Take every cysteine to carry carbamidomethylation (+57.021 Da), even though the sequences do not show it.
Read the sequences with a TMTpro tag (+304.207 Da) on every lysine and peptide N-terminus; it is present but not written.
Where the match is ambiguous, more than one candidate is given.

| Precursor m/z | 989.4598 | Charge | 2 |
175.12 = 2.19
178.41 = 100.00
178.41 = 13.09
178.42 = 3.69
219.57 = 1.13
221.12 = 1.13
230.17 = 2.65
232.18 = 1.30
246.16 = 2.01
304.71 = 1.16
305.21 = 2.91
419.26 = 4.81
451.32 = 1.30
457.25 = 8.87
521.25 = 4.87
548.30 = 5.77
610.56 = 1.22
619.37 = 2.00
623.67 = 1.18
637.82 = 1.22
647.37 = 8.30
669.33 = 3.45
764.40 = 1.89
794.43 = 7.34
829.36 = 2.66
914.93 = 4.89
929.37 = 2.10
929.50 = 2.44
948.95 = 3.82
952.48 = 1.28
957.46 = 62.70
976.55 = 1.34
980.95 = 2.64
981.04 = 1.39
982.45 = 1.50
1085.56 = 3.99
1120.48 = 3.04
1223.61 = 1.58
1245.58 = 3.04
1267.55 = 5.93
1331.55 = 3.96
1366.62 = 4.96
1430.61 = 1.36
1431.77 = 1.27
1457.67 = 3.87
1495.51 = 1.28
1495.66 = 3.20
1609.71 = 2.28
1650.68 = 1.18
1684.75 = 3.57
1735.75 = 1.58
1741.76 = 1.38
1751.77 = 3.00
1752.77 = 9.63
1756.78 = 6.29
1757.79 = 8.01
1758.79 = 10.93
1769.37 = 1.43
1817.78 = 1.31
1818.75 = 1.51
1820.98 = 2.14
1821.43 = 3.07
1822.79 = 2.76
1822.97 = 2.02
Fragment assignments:
957.46	precursor-CH4SO 2+
457.25	y4-CH4SO
647.37	b3
794.43	b4
1267.55	y10-CH4SO
548.30	b2
1366.62	y11-CH4SO
521.25	y4
419.26	b1
1085.56	b6
1331.55	y10
1457.67	b9
669.33	y6-CH4SO
1495.66	y12-CH4SO
1120.48	y9-CH4SO
1245.58	b7
305.21	cleaved tag
829.36	y7-CH4SO
980.95	precursor-NH3 2+
175.12	y1
246.16	y2
619.37	a3
1430.61	y11
Ranked matches:
  NEVFYQCPDQM[+15.9949]AR | 99%
Monoisotopic mass: 1976.9045 Da | Share of listed intensity explained: 42% | Protein match: F-box only protein 3 (FBXO3, Q9UK99) | Organism: Homo sapiens | Observed mass: 1976.905 Da

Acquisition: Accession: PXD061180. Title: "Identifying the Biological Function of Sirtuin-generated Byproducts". In terms of species, the sample is from Homo sapiens. Sample conditions: strain: HCT116; material: cell lysate; extract: soluble fraction after 48-58 °C heat gradient; multiplexed treatments: water control, O-acetyl-ADP-ribose, ADP-ribose, nicotinamide, NAD, AMP (1 mM each). Protein cleavage by trypsin. MS instrument: Orbitrap Fusion Lumos | fragmentation: HCD.